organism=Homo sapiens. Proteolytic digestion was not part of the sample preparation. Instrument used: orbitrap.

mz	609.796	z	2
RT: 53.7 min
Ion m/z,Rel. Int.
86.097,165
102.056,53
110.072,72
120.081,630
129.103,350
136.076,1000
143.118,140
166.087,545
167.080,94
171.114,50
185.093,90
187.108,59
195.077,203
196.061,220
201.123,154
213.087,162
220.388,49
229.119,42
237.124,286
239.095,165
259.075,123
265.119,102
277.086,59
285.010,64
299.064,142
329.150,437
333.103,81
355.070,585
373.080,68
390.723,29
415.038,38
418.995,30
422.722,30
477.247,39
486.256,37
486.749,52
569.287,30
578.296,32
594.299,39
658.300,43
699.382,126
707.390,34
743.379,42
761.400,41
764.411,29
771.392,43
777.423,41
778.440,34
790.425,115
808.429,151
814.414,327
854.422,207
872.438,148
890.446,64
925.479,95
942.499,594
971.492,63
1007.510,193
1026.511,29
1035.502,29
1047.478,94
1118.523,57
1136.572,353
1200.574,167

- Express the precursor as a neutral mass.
  1217.577 Da, from (m/z − 1.00728) × 2.

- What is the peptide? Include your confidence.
  EM(+15.99)KDRITYF, probability 0.99

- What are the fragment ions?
  L/I immonium 86.097 | a1+ 102.056 | F immonium 120.081 | Y immonium 136.076 | y1+ 166.087 | b2-CH4SO+ 213.087 | internal TY-CO 237.124 | b2-H2O+ 259.075 | internal TY 265.119 | b2+ 277.086 | y2+ 329.150 | b5-H2O+ 658.300 | y5+ 699.382 | b6-H2O+ 771.392 | y6+ 814.414 | b7-H2O+ 872.438 | b7+ 890.446 | y7-NH3+ 925.479 | y7+ 942.499 | b8-H2O+ 1035.502